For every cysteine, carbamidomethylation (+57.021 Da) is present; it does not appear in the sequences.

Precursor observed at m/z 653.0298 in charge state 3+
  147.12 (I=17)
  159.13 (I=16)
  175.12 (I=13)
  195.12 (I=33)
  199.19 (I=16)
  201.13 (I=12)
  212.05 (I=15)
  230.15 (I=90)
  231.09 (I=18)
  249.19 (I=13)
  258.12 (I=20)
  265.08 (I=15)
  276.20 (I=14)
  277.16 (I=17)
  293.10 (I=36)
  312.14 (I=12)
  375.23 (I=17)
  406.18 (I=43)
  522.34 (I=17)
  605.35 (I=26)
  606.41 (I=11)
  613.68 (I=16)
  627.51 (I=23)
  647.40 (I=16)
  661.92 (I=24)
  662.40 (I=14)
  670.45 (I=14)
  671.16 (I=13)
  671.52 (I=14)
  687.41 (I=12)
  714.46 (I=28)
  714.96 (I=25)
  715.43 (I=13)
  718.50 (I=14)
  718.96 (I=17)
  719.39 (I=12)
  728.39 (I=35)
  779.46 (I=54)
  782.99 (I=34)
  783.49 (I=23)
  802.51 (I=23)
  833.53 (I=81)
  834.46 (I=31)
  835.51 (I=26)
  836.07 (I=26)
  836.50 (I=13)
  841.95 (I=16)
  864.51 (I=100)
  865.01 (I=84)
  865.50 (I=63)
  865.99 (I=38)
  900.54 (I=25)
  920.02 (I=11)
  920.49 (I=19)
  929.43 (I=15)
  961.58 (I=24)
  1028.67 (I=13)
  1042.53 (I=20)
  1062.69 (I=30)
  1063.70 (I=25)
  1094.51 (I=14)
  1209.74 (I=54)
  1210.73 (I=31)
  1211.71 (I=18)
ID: TQYELIFTKPTIFVEK [very strong, 99%]
Modified residues: none | Error: +3.4 ppm | Share of listed intensity explained: 38% | Source protein: Multifunctional fusion protein (rpo1C, A9A460) | Precursor neutral mass: 1956.068 Da
Peak labels: 147.12 y1; 212.05 b2-H2O; 230.15 b2; 276.20 y2; 375.23 y3; 522.34 y4; 605.35 y10 2+; 647.40 parent-H2O 3+; 661.92 b11 2+ or y11 2+; 782.99 y13 2+; 833.53 y7; 834.46 y7 isotope; 864.51 y14 2+; 961.58 y8; 1062.69 y9; 1063.70 y9 isotope; 1209.74 y10; 1210.73 y10 isotope

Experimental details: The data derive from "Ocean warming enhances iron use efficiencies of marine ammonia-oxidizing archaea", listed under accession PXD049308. The sample comes from Nitrosopumilus maritimus SCM1. Conditions of this sample: strain: SCM1; material: whole cells; medium: trace metal clean medium with 1 mM ammonia. Protein digestion was performed with trypsin. The instrument used was Orbitrap Fusion. Low-resolution MS/MS; allow 0.5 m/z on fragment masses.